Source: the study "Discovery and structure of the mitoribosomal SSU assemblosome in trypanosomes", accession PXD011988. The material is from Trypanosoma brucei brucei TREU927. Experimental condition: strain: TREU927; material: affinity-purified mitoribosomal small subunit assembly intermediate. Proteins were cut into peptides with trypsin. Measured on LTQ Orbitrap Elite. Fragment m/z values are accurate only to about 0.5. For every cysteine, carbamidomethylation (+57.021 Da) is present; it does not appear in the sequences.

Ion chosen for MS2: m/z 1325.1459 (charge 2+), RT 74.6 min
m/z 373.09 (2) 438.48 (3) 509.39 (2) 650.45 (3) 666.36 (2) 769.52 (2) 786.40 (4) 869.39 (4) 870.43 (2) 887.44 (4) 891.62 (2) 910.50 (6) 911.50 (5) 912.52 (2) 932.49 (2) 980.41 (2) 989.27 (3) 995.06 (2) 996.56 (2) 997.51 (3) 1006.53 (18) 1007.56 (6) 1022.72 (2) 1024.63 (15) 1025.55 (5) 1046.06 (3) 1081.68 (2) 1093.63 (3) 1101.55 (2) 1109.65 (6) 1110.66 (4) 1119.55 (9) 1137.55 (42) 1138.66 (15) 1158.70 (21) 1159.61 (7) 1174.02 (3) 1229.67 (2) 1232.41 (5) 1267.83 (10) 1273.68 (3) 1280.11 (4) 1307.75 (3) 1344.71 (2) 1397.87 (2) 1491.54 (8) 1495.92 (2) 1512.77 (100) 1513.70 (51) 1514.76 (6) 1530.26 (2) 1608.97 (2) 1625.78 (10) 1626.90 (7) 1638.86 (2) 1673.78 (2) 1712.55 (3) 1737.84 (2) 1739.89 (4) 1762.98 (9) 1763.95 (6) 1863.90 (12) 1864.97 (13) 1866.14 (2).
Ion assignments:
666.36  y5
910.50  y7
1158.70  y9
1273.68  y10
1344.71  y11
1512.77  y13
1625.78  y14
1762.98  y15
1863.90  y16
932.49  y16^2+
1046.06  y19^2+
1232.41  y23^2+
1267.83  y24^2+
786.40  b9
887.44  b10
1024.63  b11
1137.55  b12
1491.54  b16
1638.86  b17
1739.89  b18
1397.87  y12-H2O
869.39  b10-H2O
1006.53  b11-H2O
1119.55  b12-H2O
996.56  a11
1109.65  a12
870.43  b10-H2O isotope
1007.56  b11-H2O isotope
1025.55  b11 isotope
1138.66  b12 isotope
1159.61  y9 isotope
1513.70  y13 isotope
1626.90  y14 isotope
1763.95  y15 isotope
1864.97  y16 isotope
Top candidate: DATAEAAGVTHIPAADFTPFCAFLR
P(correct): 0.99
Mods: only the fixed ones; Chemical formula: C119H177N31O36S; Theoretical neutral mass: 2648.2693 Da; Mass error: +3.0 ppm; From protein: Uncharacterized protein (Tb07.13M20.300, Q57YB5); Location: 831-855; Taxon: Trypanosoma brucei